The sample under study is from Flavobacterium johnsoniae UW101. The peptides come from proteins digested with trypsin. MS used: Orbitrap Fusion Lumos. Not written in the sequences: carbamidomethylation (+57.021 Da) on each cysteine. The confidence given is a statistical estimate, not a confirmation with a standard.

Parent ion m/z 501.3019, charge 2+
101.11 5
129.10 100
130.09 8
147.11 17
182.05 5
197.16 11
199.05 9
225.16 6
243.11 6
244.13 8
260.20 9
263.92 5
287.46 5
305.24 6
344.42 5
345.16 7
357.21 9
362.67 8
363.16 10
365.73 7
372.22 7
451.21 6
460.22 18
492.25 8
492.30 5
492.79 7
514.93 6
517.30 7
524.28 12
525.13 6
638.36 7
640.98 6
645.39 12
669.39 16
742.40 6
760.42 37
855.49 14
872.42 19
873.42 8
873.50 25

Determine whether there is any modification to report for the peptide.
Yes; deamidation on N3.

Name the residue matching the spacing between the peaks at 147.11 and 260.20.
A gap of 113.09 fits leucine or isoleucine (L/I), residue mass 113.08.

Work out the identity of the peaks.
  147.11 y1
  260.20 y2
  517.30 y4
  645.39 y5
  760.42 y6
  873.50 y7
  357.21 b3
  742.40 b6
  855.49 b7
  129.10 y1-H2O
  130.09 y1-NH3
  225.16 b2-NH3
  101.11 a1
  492.30 prec-H2O²⁺
  492.79 prec-NH3²⁺

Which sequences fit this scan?
KIN(deam)KQELK
Reliability: very strong